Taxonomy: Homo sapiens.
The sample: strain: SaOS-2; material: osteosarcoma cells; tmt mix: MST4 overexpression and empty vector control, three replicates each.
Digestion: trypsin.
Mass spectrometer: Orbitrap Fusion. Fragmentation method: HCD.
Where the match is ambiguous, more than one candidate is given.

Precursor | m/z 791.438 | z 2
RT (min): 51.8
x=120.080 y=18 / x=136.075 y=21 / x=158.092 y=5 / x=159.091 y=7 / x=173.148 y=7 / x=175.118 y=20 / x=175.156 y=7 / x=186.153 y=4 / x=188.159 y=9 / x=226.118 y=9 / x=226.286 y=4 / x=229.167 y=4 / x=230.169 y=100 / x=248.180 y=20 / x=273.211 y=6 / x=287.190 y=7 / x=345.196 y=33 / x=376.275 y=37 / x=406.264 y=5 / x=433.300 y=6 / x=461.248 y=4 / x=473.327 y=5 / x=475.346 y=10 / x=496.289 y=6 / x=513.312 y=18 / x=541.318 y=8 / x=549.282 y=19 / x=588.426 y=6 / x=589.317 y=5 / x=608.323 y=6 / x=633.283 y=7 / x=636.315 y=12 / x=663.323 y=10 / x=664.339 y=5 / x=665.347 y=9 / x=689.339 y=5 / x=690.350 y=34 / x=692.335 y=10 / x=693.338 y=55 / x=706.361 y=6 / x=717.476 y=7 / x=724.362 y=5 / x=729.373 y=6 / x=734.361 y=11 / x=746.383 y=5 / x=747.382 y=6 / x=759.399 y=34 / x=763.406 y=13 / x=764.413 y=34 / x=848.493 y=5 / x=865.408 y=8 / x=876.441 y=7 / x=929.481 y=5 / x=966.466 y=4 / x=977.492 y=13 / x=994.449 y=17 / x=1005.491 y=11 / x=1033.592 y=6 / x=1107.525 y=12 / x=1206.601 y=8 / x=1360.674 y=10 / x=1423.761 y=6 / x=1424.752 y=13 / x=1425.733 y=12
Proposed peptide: [+229.1629]-GFDNAMELVK[+229.1629] (confidence 99%)
Mods: a TMT 6/10/11-plex tag on the N-terminus and a TMT 6/10/11-plex tag on K10 | Bonds covered: 8 of 9 | Protein: FYVE, RhoGEF and PH domain-containing protein 4 (FGD4, Q96M96) | Protein positions: 305-314 | Protein's organism: Homo sapiens
Assigned peaks:
ion	m/z
imm. F	120.08
tag ion	230.17
b1	287.19
y1	376.28
a2	406.26
y2	475.35
b3	549.28
y3	588.43
b4	663.32
y4	717.48
b5	734.36
b6	865.41
b7	994.45
y7	1033.59
b8	1107.53
b9	1206.60